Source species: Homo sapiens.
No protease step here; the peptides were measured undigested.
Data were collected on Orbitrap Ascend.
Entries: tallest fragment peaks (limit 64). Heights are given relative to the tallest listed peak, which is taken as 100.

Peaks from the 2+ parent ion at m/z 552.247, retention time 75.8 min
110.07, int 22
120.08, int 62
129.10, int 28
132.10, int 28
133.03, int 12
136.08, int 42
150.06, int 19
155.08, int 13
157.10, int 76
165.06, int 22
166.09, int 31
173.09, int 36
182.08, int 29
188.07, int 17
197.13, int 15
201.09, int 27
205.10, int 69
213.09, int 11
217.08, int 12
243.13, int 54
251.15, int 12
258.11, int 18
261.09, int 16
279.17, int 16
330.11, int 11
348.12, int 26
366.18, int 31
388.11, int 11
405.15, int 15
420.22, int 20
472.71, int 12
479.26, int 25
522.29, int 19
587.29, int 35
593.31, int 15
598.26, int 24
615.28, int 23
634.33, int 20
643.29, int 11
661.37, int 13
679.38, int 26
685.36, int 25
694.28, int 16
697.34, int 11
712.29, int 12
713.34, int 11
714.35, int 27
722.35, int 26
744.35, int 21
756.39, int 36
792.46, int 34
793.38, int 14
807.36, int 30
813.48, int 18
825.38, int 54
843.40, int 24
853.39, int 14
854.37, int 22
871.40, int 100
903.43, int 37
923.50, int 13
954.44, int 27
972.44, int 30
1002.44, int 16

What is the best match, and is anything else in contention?
TMDIHLNEM (confidence 0.99)

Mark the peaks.
150.06 (y1), 643.29 (y5), 871.40 (y7), 1002.44 (y8), 348.12 (b3), 598.26 (b5), 825.38 (b7), 954.44 (b8), 261.09 (y2-H2O), 853.39 (y7-H2O), 854.37 (y7-NH3), 330.11 (b3-H2O), 205.10 (a2), 366.18 (DIH internal), 479.26 (DIHL internal), 110.07 (immonium H)
Looks chimeric with: AEM[Oxidation]AYKDFL/2 at m/z 552.26, with 132.10 (y1), 201.09 (b2), 279.17 (y2), 522.29 (y4), 685.36 (y5), 756.39 (y6), 903.43 (y7)